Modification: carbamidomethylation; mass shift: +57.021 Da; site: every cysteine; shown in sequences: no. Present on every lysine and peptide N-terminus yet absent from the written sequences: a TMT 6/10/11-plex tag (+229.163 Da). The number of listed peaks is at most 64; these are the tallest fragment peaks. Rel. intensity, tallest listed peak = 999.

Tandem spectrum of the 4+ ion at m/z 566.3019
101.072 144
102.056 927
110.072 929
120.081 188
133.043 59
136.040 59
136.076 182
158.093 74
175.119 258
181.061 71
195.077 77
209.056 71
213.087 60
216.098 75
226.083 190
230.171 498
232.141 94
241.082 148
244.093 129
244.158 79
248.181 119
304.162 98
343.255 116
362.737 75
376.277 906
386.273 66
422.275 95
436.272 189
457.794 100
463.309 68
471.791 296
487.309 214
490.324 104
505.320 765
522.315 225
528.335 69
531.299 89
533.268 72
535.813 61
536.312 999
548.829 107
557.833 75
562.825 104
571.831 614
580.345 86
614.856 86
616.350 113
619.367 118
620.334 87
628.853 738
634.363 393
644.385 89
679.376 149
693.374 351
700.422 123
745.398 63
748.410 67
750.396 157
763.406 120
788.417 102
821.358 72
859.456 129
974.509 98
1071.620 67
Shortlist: {"RPLQFAEANENEEEK": "near certain"}
Molecular formula: C92[13C]8H158N24[15N]2O33 | Share of listed intensity explained: 65% | Bond coverage: 12 of 14 | Protein match: Calpain, small subunit 1 b (CAPNS1, I3IY74) | Protein's organism: Oreochromis niloticus | Measured neutral mass: 2261.178 Da
Peaks accounted for: y1 at 376.277, y2 at 505.320, y3 at 634.363, y4 at 763.406, b1 at 386.273, b4 2+ at 362.737, b5 2+ at 436.272, b6 2+ at 471.791, b7 at 1071.620, b7 2+ at 536.312, b8 2+ at 571.831, b9 2+ at 628.853, b10 2+ at 693.374, b11 2+ at 750.396, y2-H2O at 487.309, y2-H2O 2+ at 244.158, y3-H2O at 616.350, y4-H2O at 745.398, b8-H2O 2+ at 562.825, b9-NH3 2+ at 620.334, internal NE-CO at 216.098, internal NE-H2O at 226.083, internal NE at 244.093, imm(Q) at 101.072, imm(E) at 102.056, imm(F) at 120.081, whole tag at 230.171

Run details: The sample derives from Oreochromis niloticus niloticus. Recorded for this sample: fraction: 5. The protease used was trypsin. Acquisition details: instrument Q Exactive, fragmentation HCD.